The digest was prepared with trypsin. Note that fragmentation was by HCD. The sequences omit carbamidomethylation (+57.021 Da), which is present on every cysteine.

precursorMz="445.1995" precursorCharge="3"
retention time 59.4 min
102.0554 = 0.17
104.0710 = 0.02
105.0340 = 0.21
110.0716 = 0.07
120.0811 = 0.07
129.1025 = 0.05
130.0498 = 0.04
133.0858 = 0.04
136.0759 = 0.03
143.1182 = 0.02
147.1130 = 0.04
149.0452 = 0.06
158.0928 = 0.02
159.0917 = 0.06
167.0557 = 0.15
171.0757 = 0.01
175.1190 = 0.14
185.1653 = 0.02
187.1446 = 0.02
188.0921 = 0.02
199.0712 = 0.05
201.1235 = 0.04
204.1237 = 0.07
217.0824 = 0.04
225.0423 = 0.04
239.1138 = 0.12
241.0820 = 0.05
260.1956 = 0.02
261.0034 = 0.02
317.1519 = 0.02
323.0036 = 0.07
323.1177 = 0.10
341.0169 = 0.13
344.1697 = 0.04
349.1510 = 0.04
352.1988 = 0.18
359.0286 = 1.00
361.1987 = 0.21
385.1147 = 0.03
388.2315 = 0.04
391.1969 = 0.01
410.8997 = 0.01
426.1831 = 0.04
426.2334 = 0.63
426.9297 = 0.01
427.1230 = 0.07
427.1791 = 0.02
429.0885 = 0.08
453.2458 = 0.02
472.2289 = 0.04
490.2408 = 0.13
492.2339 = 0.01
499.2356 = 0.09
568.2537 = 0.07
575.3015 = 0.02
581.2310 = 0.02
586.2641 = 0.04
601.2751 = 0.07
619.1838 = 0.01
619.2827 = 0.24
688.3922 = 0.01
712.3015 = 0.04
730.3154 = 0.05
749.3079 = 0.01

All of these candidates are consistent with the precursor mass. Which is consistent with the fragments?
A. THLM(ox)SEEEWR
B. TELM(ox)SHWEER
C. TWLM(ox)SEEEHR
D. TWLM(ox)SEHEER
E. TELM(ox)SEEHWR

Best fit: A
The b and y ion matches total 8 for A, 2 for B, 1 for C, 1 for D and 2 for E.

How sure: firm
Peak annotations: y1 at 175.1190; y2 at 361.1987; y3 at 490.2408; y4 at 619.2827; b2 at 239.1138; b3 at 352.1988; b4 at 499.2356; b5 at 586.2641; y1-NH3 at 158.0928; y2-NH3 at 344.1697; y3-H2O at 472.2289; y4-H2O at 601.2751; y5-H2O at 730.3154; b5-H2O at 568.2537; b6-H2O++ at 349.1510; imm(E) at 102.0554; imm(H) at 110.0716; imm(W) at 159.0917